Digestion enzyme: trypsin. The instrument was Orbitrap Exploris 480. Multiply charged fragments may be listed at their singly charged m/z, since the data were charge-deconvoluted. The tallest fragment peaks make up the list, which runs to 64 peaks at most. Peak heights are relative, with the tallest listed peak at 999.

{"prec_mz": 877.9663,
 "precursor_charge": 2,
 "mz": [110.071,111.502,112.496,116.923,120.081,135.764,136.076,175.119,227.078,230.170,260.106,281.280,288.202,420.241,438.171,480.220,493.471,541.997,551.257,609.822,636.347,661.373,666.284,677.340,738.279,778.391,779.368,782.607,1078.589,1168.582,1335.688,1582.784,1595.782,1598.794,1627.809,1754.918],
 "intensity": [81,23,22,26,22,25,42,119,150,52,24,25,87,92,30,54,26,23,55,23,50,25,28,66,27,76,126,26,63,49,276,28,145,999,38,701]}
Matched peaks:
- y1 +R, 175.119
- y2 +I, 288.202
- y9, 1078.589
- y12 +AGE, 1335.688
- b1 +(+304.21)-D, 420.241
- b4 +AGE, 677.340
- b5 +T, 778.391
- b8 +VYQ, 1168.582
- precursor, 1754.918
- imm Y, 136.076
Top hit: (+304.21)-DAGETVYQIGEIR
Probability correct: 99%
Modifications: a TMTpro tag on the N-terminus | Formula: C70[13C]7H124N18[15N]2O26 | Calculated monoisotopic mass: 1753.9171 Da | Error: +0.5 ppm | Matched intensity: 42% | Bonds covered: 6 of 12 | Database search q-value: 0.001